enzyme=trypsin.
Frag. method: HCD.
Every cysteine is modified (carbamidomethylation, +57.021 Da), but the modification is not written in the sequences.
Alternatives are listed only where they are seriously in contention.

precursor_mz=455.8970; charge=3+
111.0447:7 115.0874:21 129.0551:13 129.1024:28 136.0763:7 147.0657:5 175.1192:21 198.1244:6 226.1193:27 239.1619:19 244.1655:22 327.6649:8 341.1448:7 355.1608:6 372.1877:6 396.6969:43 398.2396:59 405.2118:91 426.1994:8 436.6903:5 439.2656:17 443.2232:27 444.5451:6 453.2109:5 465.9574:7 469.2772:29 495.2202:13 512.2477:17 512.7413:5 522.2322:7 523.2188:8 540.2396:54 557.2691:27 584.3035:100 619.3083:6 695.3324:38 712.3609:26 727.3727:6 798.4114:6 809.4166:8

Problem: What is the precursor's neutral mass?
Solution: The calculation (m/z − 1.00728) × 3 returns 1364.669 Da.

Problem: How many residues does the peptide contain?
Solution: 13 residues long.

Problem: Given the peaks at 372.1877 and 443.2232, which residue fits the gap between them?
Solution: Delta = 71.0355; match: alanine (A) (residue mass 71.0371).

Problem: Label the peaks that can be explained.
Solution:
  129.1024 y1-H2O
  198.1244 int. PQ-CO
  226.1193 int. PQ
  244.1655 y2
  327.6649 b6^2
  341.1448 int. PQD
  355.1608 b3-NH3
  372.1877 b3
  396.6969 y8-NH3^2
  398.2396 y4
  405.2118 y8^2
  426.1994 b4-NH3
  443.2232 b4
  469.2772 y5
  540.2396 b5-NH3
  557.2691 b5
  584.3035 y6
  695.3324 y7-NH3
  712.3609 y7
  809.4166 y8

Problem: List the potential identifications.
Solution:
* KENANPQDAPGPK (99%)

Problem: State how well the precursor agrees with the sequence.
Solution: From the calculated m/z, 455.8968, an error of +0.5 ppm follows.

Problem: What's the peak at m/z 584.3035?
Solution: The peak at m/z 584.3035 belongs to y6, i.e. the last 6 residues (DAPGPK), charge 1+.

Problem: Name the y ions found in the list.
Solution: y2, y4, y5, y6, y7 and y8.